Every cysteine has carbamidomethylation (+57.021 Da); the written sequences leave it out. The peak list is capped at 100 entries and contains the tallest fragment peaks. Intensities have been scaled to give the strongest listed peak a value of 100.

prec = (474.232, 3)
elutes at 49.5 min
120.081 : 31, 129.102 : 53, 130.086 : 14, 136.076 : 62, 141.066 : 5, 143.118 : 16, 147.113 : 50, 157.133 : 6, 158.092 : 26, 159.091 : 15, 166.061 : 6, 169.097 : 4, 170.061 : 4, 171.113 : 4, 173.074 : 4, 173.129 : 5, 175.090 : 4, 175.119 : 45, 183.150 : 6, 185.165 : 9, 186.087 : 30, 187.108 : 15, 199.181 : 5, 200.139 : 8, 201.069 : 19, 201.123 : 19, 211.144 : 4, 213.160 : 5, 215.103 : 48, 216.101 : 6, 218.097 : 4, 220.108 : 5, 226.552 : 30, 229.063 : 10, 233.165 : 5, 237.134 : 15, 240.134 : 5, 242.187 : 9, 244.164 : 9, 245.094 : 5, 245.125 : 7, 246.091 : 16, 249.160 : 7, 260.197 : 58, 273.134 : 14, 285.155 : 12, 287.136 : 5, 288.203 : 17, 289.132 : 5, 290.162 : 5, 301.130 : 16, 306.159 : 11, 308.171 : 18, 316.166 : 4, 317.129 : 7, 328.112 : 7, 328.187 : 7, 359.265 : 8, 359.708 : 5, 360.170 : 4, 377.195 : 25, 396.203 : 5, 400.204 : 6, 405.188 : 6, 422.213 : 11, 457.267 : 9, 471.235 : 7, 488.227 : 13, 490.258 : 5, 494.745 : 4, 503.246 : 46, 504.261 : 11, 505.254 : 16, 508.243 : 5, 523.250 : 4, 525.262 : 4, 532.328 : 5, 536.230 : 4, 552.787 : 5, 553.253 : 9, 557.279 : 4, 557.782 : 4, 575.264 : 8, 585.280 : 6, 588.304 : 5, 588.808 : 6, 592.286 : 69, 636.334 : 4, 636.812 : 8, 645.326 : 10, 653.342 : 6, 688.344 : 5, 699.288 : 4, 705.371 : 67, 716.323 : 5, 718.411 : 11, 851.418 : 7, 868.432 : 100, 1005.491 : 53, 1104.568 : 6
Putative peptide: MNAVHYISQAMR
Est. probability: 0.99
Modifications: none; Chemical formula: C60H97N19O17S2; Backbone bonds with an ion: 11 of 11; From protein: histidine kinase (Ferpe_1515, H9UDJ0); Residues: 336-347; Order taken from the database: none
Matched peaks: y1 +R at 175.119; y2 +M at 306.159; y3 +A at 377.195; y4 +Q at 505.254; y5 +S at 592.286; y6 +I at 705.371; y7 +Y at 868.432; y8 +H at 1005.491; y8^2 at 503.246; y9 +V at 1104.568; y9^2 at 552.787; y10^2 +A at 588.304; y11^2 +N at 645.326; b2 +MN at 246.091; b3 +A at 317.129; b5 +VH at 553.253; b6 +Y at 716.323; y1-NH3 at 158.092; y3-NH3 at 360.170; y4-NH3 at 488.227; y5-NH3 at 575.264; y6-NH3 at 688.344; y7-NH3 at 851.418; y8-NH3^2 at 494.745; y11-NH3^2 at 636.812; b2-NH3 at 229.063; b5-NH3 at 536.230; b6-NH3 at 699.288; a2 at 218.097; a3 at 289.132; a5 at 525.262; internal AV-CO at 143.118; internal AV at 171.113; internal IS-CO at 173.129; internal NA at 186.087; internal IS at 201.123; internal VH at 237.134; internal HY-CO at 273.134; internal NAV at 285.155; internal SQA at 287.136; internal HY at 301.130; internal AVH at 308.171; internal NAVH at 422.213; internal AVHY at 471.235; immonium Y at 136.076; y10^2 iso1 at 588.808

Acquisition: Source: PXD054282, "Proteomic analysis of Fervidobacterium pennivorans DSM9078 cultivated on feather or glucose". Organism(s): Fervidobacterium pennivorans DSM 9078. The sample: strain: DSM 9078; genome: CP003260. Digestion: trypsin. Mass spectrometer used: Orbitrap Exploris 480.